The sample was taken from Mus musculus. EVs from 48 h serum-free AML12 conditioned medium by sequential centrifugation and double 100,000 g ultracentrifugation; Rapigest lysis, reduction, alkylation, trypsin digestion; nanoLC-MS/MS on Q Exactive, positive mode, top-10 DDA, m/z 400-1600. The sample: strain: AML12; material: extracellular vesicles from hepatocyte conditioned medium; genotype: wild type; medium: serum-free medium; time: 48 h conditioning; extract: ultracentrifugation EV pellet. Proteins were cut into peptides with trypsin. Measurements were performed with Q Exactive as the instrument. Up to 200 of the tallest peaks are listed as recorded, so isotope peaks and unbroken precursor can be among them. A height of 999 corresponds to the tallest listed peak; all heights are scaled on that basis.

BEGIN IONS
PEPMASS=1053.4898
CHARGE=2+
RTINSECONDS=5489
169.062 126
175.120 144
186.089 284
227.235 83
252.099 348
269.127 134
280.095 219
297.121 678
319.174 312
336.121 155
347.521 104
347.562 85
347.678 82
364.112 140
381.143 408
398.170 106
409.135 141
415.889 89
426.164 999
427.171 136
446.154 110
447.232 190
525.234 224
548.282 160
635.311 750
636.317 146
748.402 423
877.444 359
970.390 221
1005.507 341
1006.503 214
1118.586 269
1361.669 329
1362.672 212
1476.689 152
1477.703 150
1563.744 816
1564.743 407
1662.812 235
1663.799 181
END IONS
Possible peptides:
* GEQEVSDNELQELSTQGSR (prob. 55%)
* EGQEVSDNELQELSTQGSR (prob. 45%)
The peaks leave doubt about the order of one residue pair.
Measured neutral mass: 2104.965 Da
Fragment assignments, assuming the first: 175.120 y1; 319.174 y3; 447.232 y4; 548.282 y5; 635.311 y6; 748.402 y7; 877.444 y8; 1005.507 y9; 1118.586 y10; 1361.669 y12; 1476.689 y13; 1563.744 y14; 1662.812 y15; 169.062 b2-H2O; 297.121 b3-H2O; 426.164 b4-H2O; 525.234 b5-H2O; 970.390 b9-H2O; 186.089 int QG; 446.154 int SDNE; 427.171 b4-H2O+i; 636.317 y6+i; 1006.503 y9+i; 1362.672 y12+i; 1477.703 y13+i; 1564.743 y14+i